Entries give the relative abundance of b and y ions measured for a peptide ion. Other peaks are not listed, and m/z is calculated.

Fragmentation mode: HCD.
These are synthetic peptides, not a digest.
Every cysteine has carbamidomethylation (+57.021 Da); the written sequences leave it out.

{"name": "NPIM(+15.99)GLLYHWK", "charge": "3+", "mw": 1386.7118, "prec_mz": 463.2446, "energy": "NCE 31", "mz_values": [147.11, 212.10, 235.63, 317.16, 325.19, 333.19, 373.70, 430.24, 458.76, 470.25, 529.24, 532.27, 588.82, 633.31, 637.34, 642.33, 746.40, 859.48, 916.50, 1063.54], "intensity_values": [0.160, 0.040, 0.150, 0.290, 0.130, 0.700, 0.240, 0.090, 0.240, 0.650, 0.180, 0.680, 0.170, 1.000, 0.150, 0.130, 0.760, 0.040, 0.320, 0.140], "ion": ["y1", "b2", "y3^2+", "y4^2+", "b3", "y2", "y5^2+", "y6^2+", "y7^2+", "y3", "b5", "y8^2+", "y9^2+", "y4", "y10^2+", "b6", "y5", "y6", "y7", "y8"]}

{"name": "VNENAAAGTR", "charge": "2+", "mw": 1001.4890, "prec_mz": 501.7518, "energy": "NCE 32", "mz_values": [175.12, 214.12, 276.17, 333.19, 343.16, 404.23, 452.22, 475.26, 546.30, 660.34, 789.38, 903.43], "intensity_values": [0.160, 0.420, 0.030, 0.310, 0.120, 0.490, 0.060, 0.770, 0.550, 0.770, 1.000, 0.330], "ion": ["y1", "b2", "y2", "y3", "b3", "y4", "y9^2+", "y5", "y6", "y7", "y8", "y9"]}

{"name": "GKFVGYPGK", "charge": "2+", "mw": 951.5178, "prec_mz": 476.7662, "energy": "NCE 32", "mz_values": [147.11, 186.12, 204.13, 301.19, 333.19, 432.26, 448.26, 464.25, 521.27, 620.34, 652.35, 767.41], "intensity_values": [0.080, 0.370, 0.100, 1.000, 0.140, 0.040, 0.020, 0.060, 0.200, 0.190, 0.030, 0.270], "ion": ["y1", "b2", "y2", "y3", "b3", "b4", "y8^2+", "y4", "y5", "y6", "b6", "y7"]}

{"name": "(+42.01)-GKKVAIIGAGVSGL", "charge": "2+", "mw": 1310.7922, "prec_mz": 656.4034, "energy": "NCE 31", "mz_values": [132.10, 189.12, 228.13, 276.16, 356.23, 375.22, 405.27, 432.25, 440.78, 455.30, 469.30, 503.28, 518.83, 526.33, 560.30, 562.35, 590.86, 606.89, 639.42, 673.39, 752.50, 786.47, 809.52, 880.56, 937.58, 1036.65, 1084.67, 1123.68, 1180.70], "intensity_values": [0.410, 0.420, 0.120, 1.000, 0.270, 0.080, 0.030, 0.140, 0.060, 0.570, 0.410, 0.070, 0.120, 0.350, 0.430, 0.260, 0.140, 0.050, 0.810, 0.360, 0.760, 0.060, 0.180, 0.370, 0.780, 0.620, 0.030, 0.080, 0.050], "ion": ["y1", "y2", "b2", "y3", "b3", "y4", "b8^2+", "y5", "b9^2+", "b4", "b10^2+", "y6", "b11^2+", "b5", "y7", "b12^2+", "b13^2+", "y13^2+", "b6", "y8", "b7", "y9", "b8", "b9", "b10", "b11", "y12", "b12", "b13"]}

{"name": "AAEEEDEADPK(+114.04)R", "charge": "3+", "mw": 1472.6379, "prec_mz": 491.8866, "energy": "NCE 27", "mz_values": [143.08, 175.12, 257.66, 272.12, 315.17, 350.69, 401.17, 417.26, 472.73, 514.31, 530.21, 537.25, 601.77, 629.34, 645.24, 666.29, 700.37, 701.81, 774.28, 829.42, 845.32, 944.44, 960.34, 1073.49, 1202.53], "intensity_values": [0.340, 0.080, 0.330, 0.060, 0.060, 0.030, 0.050, 0.030, 0.050, 1.000, 0.030, 0.100, 0.100, 0.410, 0.070, 0.240, 0.320, 0.100, 0.100, 0.110, 0.030, 0.150, 0.020, 0.100, 0.010], "ion": ["b2", "y1", "y3^2+", "b3", "y4^2+", "y5^2+", "b4", "y2", "y7^2+", "y3", "b5", "y8^2+", "y9^2+", "y4", "b6", "y10^2+", "y5", "y11^2+", "b7", "y6", "b8", "y7", "b9", "y8", "y9"]}

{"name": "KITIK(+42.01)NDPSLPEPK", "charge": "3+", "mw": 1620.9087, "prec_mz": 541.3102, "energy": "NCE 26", "mz_values": [147.11, 235.63, 242.19, 244.17, 313.72, 343.23, 384.22, 428.25, 456.32, 470.26, 520.29, 583.34, 583.81, 626.42, 670.38, 740.47, 767.43, 855.49, 882.46, 996.50, 1039.58], "intensity_values": [0.080, 0.040, 0.050, 0.410, 0.110, 0.090, 0.680, 0.200, 0.170, 0.720, 0.050, 0.150, 0.040, 0.230, 0.260, 0.100, 1.000, 0.530, 0.040, 0.050, 0.110], "ion": ["y1", "y4^2+", "b2", "y2", "b5^2+", "b3", "y7^2+", "b7^2+", "b4", "y4", "b9^2+", "y5", "y10^2+", "b5", "y6", "b6", "y7", "b7", "y8", "y9", "b9"]}

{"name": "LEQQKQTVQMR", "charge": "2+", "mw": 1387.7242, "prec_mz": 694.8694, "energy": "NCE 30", "mz_values": [175.12, 243.13, 306.16, 371.19, 434.22, 445.75, 499.25, 509.78, 533.29, 573.81, 627.35, 634.33, 638.33, 755.40, 762.39, 856.45, 890.49, 955.52, 1018.55, 1146.60, 1214.62], "intensity_values": [0.156, 0.250, 0.156, 0.219, 0.312, 0.031, 0.188, 0.094, 0.188, 0.469, 0.031, 0.562, 0.469, 0.125, 1.000, 0.031, 0.719, 0.125, 0.500, 0.188, 0.031], "ion": ["y1", "b2", "y2", "b3", "y3", "y7^2+", "b4", "y8^2+", "y4", "y9^2+", "b5", "y5", "y10^2+", "b6", "y6", "b7", "y7", "b8", "y8", "y9", "b10"]}

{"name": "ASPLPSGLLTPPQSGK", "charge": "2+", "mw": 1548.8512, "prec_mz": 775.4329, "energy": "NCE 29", "mz_values": [147.11, 159.08, 204.13, 256.13, 291.17, 369.21, 516.28, 591.33, 613.33, 647.87, 696.40, 714.38, 723.40, 827.46, 937.54, 940.55, 997.57, 1084.60, 1181.65, 1294.74, 1391.79], "intensity_values": [0.040, 0.020, 0.020, 0.460, 0.050, 0.150, 0.060, 0.860, 0.850, 0.050, 0.350, 0.310, 0.020, 0.180, 0.050, 0.050, 0.090, 0.100, 1.000, 0.040, 0.030], "ion": ["y1", "b2", "y2", "b3", "y3", "b4", "y5", "y12^2+", "y6", "y13^2+", "y14^2+", "y7", "b8", "y8", "b10", "y9", "y10", "y11", "y12", "y13", "y14"]}

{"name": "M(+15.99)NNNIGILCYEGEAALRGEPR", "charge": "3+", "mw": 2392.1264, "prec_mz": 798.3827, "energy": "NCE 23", "mz_values": [262.09, 272.17, 490.17, 603.26, 754.35, 810.89, 867.44, 895.95, 952.49, 1009.51, 1066.53], "intensity_values": [0.083, 0.083, 0.083, 0.250, 0.167, 0.333, 0.083, 1.000, 0.167, 0.167, 0.125], "ion": ["b2", "y2", "b4", "b5", "y13^2+", "y14^2+", "y15^2+", "y16^2+", "y17^2+", "y18^2+", "y19^2+"]}

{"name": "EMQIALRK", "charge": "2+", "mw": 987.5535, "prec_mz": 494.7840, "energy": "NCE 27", "mz_values": [147.11, 244.17, 261.09, 303.21, 364.74, 389.15, 416.30, 430.26, 487.34, 502.23, 573.27, 600.42, 686.35, 728.48, 842.46], "intensity_values": [0.090, 0.020, 0.140, 0.120, 0.260, 0.260, 0.210, 0.260, 1.000, 0.030, 0.020, 0.770, 0.020, 0.640, 0.080], "ion": ["y1", "y4^2+", "b2", "y2", "y6^2+", "b3", "y3", "y7^2+", "y4", "b4", "b5", "y5", "b6", "y6", "b7"]}